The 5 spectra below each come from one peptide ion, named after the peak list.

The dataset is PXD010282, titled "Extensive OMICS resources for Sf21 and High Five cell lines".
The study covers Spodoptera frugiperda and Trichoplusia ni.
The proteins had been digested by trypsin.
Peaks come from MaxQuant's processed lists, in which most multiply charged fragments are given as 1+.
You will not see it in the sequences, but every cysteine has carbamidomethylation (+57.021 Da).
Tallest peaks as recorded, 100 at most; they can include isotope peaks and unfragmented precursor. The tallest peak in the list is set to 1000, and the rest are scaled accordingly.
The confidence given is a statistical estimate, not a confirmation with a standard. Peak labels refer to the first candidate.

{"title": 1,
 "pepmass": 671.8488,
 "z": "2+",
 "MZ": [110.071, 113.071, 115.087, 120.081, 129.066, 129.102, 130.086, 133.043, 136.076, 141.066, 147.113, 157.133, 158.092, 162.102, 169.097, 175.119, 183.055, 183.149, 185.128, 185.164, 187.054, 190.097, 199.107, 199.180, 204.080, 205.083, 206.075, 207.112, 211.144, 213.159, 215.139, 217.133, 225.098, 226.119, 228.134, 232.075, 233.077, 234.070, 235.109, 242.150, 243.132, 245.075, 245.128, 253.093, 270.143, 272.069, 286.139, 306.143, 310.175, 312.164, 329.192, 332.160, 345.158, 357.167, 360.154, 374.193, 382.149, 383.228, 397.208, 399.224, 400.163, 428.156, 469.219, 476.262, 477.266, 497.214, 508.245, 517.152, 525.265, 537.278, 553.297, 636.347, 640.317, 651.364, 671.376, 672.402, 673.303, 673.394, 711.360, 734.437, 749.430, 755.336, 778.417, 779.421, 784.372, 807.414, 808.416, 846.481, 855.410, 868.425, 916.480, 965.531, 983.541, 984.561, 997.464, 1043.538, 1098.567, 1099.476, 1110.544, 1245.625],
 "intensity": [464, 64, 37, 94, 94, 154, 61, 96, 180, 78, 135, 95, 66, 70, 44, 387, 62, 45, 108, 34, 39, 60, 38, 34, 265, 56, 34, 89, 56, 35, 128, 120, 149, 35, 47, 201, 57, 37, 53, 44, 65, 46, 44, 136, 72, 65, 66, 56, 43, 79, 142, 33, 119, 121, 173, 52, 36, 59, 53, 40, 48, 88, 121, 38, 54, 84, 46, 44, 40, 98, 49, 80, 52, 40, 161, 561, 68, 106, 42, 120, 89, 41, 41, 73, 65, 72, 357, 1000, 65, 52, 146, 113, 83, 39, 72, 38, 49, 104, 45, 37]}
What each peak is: y1+ at 175.119, y4+ at 537.278, y5+ at 636.347, y6+ at 749.430, y7+ at 846.481, y8+ at 983.541, y9+ at 1098.567, y10+ at 1245.625, b2+ at 245.128, b3+ at 360.154, b4+ at 497.214, y1-NH3+ at 158.092, a2+ at 217.133, a3+ at 332.160, a4+ at 469.219, internal FDH at 400.163, imm(H) at 110.071, imm(F) at 120.081, imm(Y) at 136.076
Plausible peptides:
* PFDHPLVQAYR - 0.99
Monoisotopic mass: 1341.6830 Da
Bonds covered: 8 of 10
Precursor neutral mass: 1341.683 Da

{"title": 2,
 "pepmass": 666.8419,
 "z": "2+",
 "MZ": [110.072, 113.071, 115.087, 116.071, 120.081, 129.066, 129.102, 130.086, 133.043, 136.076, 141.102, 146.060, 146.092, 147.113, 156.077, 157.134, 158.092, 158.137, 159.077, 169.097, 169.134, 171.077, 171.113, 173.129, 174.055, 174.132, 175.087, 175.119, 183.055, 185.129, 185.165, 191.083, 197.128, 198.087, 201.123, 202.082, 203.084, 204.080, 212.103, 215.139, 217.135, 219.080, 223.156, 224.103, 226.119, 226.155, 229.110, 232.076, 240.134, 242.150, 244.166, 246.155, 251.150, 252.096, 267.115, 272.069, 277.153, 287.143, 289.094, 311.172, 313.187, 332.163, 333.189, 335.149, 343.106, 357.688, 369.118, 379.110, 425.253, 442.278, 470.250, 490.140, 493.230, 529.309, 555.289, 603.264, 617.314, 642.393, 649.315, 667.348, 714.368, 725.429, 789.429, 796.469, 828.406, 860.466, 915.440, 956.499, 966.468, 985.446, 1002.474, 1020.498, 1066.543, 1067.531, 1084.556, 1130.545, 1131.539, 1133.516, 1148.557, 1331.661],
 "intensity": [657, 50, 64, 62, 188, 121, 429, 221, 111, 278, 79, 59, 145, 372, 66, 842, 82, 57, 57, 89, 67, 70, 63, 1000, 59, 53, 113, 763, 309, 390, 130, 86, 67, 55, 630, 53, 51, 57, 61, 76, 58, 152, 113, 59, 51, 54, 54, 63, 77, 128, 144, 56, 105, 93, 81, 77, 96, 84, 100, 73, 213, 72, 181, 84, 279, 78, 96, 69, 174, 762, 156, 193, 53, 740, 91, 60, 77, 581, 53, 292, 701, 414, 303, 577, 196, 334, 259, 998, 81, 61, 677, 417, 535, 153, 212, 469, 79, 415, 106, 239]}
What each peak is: y1+ at 175.119, y4+ at 442.278, y5+ at 529.309, y6+ at 642.393, y7+ at 789.429, y8+ at 860.466, y9+ at 1020.498, y10+ at 1148.557, b2+ at 185.129, b3+ at 313.187, y1-NH3+ at 158.092, y4-NH3+ at 425.253, y7-CH4SO+ at 725.429, y8-CH4SO+ at 796.469, y9-CH4SO+ at 956.499, y10-CH4SO+ at 1084.556, y10-H2O+ at 1130.545, a2+ at 157.134, internal AM[+15.9949]L at 332.163, internal CAM[+15.9949] at 379.110, imm(C(cam)) at 133.043, a2+ isotope at 158.137, y10-H2O+ isotope at 1131.539
Plausible peptides:
* ALQCAM[+15.9949]LSPAVR - 0.99
Monoisotopic mass: 1331.6690 Da
Bonds covered: 8 of 11
Precursor neutral mass: 1331.669 Da

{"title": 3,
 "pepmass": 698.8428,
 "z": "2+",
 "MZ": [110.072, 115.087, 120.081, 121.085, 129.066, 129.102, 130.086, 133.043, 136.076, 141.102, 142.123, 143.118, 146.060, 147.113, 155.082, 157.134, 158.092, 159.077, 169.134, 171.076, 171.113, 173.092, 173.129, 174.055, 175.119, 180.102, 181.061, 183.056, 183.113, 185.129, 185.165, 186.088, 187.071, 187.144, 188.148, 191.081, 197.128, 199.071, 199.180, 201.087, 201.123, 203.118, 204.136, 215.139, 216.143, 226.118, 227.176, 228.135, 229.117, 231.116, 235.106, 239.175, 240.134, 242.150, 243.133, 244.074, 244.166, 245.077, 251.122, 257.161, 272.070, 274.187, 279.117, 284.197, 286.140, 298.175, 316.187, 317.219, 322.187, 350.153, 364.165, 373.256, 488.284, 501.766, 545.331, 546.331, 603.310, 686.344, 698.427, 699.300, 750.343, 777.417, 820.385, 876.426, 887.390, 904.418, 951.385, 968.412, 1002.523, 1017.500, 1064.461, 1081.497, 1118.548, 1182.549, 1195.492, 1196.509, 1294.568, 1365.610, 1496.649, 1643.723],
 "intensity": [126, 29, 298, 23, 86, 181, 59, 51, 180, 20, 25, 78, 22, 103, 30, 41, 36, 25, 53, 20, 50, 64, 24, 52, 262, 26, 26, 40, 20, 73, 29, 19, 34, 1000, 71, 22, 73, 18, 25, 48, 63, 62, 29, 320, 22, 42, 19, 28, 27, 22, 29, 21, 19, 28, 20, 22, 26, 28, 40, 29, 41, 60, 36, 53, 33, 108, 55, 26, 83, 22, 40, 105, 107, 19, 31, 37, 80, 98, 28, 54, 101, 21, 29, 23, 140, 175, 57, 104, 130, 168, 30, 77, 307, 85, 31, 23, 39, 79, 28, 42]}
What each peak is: y1+ at 175.119, y2+ at 274.187, y3+ at 373.256, y4+ at 488.284, y5+ at 603.310, y6+ at 750.343, y7+ at 968.412, y8+ at 1081.497, y9+ at 1182.549, b2+ at 215.139, b3+ at 316.187, y1-NH3+ at 158.092, y2-NH3+ at 257.161, y6-CH4SO+ at 686.344, y7-CH4SO+ at 904.418, y7-NH3+ at 951.385, y8-CH4SO+ at 1017.500, y9-CH4SO+ at 1118.548, b2-H2O+ at 197.128, b3-H2O+ at 298.175, a2+ at 187.144, a2+ isotope at 188.148, b2+ isotope at 216.143
Plausible peptides:
* TLTLW[+31.9898]M[+15.9949]DDVVR - 0.90
Monoisotopic mass: 1395.6704 Da
Bonds covered: 9 of 10
Precursor neutral mass: 1395.671 Da

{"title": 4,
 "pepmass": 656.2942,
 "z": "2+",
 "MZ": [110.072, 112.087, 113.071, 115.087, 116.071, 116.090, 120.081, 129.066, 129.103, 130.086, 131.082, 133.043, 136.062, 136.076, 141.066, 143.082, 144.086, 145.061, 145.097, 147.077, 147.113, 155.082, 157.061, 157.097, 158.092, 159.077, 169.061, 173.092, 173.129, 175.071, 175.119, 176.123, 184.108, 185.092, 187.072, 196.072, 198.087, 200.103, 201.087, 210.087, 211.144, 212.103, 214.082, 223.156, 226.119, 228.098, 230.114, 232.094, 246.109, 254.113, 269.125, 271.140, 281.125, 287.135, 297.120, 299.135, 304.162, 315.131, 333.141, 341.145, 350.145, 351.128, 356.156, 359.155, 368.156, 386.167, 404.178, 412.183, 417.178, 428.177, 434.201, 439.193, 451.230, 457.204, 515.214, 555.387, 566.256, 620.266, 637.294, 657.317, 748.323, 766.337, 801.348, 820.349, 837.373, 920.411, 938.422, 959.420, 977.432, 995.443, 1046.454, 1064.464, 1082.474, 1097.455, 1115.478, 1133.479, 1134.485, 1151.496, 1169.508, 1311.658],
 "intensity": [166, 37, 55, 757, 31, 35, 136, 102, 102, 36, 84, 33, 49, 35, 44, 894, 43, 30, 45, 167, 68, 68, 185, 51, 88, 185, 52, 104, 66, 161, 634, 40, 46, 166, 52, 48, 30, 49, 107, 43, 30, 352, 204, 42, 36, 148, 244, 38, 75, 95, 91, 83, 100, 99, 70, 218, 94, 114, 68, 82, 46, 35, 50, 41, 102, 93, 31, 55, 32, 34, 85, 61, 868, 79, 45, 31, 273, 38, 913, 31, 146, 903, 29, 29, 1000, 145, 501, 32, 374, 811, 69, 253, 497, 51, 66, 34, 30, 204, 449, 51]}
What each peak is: y1+ at 175.119, y2+ at 304.162, y3+ at 451.230, y4+ at 566.256, y5+ at 637.294, y6+ at 766.337, y7+ at 837.373, y8+ at 938.422, y9+ at 995.443, y10+ at 1082.474, y11+ at 1169.508, b2+ at 143.082, b3+ at 230.114, y1-NH3+ at 158.092, y2-NH3+ at 287.135, y3-NH3+ at 434.201, y5-NH3+ at 620.266, y6-H2O+ at 748.323, y7-NH3+ at 820.349, y8-H2O+ at 920.411, y9-H2O+ at 977.432, y10-H2O+ at 1064.464, y11-H2O+ at 1151.496, b3-H2O+ at 212.103, b4-H2O+ at 299.135, b5-H2O+ at 356.156, b6-H2O+ at 457.204, a2+ at 115.087, internal AS-CO at 131.082, internal AS-H2O at 141.066, internal SG at 145.061, internal TA-CO at 145.097, internal SS-CO at 147.077, internal TA-H2O at 155.082, internal SS-H2O at 157.061, internal AS at 159.077, internal TA at 173.092, internal SS at 175.071, internal AD at 187.072, internal AE at 201.087, internal SSG-H2O at 214.082, internal ASS-H2O at 228.098, internal SSG at 232.094, internal ASS at 246.109, internal SSGT at 333.141, internal GTAE at 359.155, imm(R-NH3) at 112.087, imm(F) at 120.081, a2+ isotope at 116.090, b2+ isotope at 144.086, y1+ isotope at 176.123
Plausible peptides:
* AASSGTAEADFER - 0.99
Monoisotopic mass: 1310.5739 Da
Bonds covered: 11 of 12
Precursor neutral mass: 1310.574 Da

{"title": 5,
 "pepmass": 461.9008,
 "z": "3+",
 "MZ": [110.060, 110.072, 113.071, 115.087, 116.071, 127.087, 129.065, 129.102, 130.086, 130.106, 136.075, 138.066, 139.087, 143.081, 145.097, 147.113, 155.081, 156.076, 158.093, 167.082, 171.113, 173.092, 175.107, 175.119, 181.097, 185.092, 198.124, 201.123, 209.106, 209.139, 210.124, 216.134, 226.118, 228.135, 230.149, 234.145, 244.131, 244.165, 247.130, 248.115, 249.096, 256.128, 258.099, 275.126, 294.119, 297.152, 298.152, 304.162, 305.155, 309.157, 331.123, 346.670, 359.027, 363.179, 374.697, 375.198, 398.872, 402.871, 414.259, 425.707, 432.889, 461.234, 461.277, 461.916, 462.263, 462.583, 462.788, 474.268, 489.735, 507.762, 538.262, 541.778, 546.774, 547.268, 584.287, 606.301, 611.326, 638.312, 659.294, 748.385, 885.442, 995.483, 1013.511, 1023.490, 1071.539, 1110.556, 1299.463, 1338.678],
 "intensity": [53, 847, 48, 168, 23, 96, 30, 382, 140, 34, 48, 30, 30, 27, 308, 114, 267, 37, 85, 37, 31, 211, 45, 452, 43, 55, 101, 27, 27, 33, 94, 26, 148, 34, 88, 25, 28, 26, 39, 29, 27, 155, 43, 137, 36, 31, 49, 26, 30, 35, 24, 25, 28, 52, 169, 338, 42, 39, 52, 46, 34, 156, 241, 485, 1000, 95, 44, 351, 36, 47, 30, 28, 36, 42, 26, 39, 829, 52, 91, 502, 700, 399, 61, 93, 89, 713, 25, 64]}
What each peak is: y1+ at 175.119, y2+ at 304.162, y3+ at 375.198, y4+ at 474.268, y5+ at 611.326, y6+ at 748.385, y6++ at 374.697, y7+ at 885.442, y8+ at 1013.511, y9+ at 1110.556, y10++ at 606.301, b2+ at 173.092, y1-NH3+ at 158.093, y8-H2O+ at 995.483, y9-H2O++ at 546.774, y9-NH3++ at 547.268, b2-H2O+ at 155.081, b3-H2O+ at 256.128, a2+ at 145.097, internal VA at 171.113, internal PQ-CO at 198.124, internal PQ at 226.118, internal HH-CO at 247.130, internal HH at 275.126, internal PQH at 363.179, imm(H) at 110.072
Plausible peptides:
* ATTPQHHHVAER - 0.99
Monoisotopic mass: 1382.6803 Da
Bonds covered: 10 of 11
Precursor neutral mass: 1382.681 Da